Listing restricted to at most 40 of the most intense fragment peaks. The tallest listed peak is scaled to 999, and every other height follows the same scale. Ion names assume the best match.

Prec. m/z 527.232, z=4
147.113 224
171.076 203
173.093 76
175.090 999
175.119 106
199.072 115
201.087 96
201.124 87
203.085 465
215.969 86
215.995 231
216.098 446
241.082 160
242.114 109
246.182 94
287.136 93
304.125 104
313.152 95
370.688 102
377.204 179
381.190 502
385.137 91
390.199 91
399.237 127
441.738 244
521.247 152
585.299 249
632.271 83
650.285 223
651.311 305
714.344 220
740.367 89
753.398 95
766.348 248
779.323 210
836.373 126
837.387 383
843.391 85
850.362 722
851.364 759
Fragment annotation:
175.119 → y1
381.190 → y6 2+
632.271 → y10 2+
399.237 → b3
585.299 → b5
714.344 → b6
843.391 → b7
779.323 → b13 2+
Top hit: RLEGEEEEEEDPDRSMR
ID confidence: good
PTMs: none; Molecular formula: C82H132N26O37S; Explained intensity: 17%; Bond coverage: 7 of 16; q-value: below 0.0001; Taxon: Bos taurus; Measured neutral mass: 2104.899 Da

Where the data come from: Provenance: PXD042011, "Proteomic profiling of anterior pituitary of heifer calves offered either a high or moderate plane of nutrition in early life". Sampled organism(s): Bos taurus. Sample conditions: material: anterior pituitary; time: 21 weeks of age. Proteins were subjected to digestion with trypsin. These are HCD spectra acquired on Q Exactive HF.